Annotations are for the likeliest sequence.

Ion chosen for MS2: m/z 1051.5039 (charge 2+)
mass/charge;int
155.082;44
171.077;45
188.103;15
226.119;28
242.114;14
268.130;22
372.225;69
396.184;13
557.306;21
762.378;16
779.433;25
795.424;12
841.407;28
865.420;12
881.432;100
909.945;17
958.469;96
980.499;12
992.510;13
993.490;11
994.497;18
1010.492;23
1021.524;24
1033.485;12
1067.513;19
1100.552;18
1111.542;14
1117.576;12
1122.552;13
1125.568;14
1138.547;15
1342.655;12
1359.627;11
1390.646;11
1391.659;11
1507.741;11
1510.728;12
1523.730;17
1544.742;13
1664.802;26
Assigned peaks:
m/z 372.225: y4+
m/z 557.306: y6+
m/z 1010.492: y11+
m/z 1067.513: y12+
m/z 1138.547: y13+
m/z 1510.728: y17+
m/z 1664.802: y19+
m/z 881.432: y20++
m/z 909.945: y21++
m/z 958.469: y22++
m/z 1359.627: b16+
m/z 155.082: internal PG
m/z 171.077: internal P[Oxidation]G
m/z 226.119: internal QP
m/z 242.114: internal P[Oxidation]GA
m/z 268.130: internal GPP[Oxidation]
Peptide matches:
1. GEPGPPGPAGFAGPP[Oxidation]GADGQPGAK, probability 0.65

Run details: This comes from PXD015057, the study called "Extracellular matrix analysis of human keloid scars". Organism of origin: Homo sapiens. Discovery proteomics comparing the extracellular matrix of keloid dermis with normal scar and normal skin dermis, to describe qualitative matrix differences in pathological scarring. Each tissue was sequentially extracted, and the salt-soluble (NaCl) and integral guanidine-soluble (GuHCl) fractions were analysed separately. Sample conditions: material: dermis (de-epithelialized skin); extract: 4 M guanidine hydrochloride (integral ECM fraction). Proteolytic enzyme: trypsin. Tandem mass spectra were obtained on Q Exactive.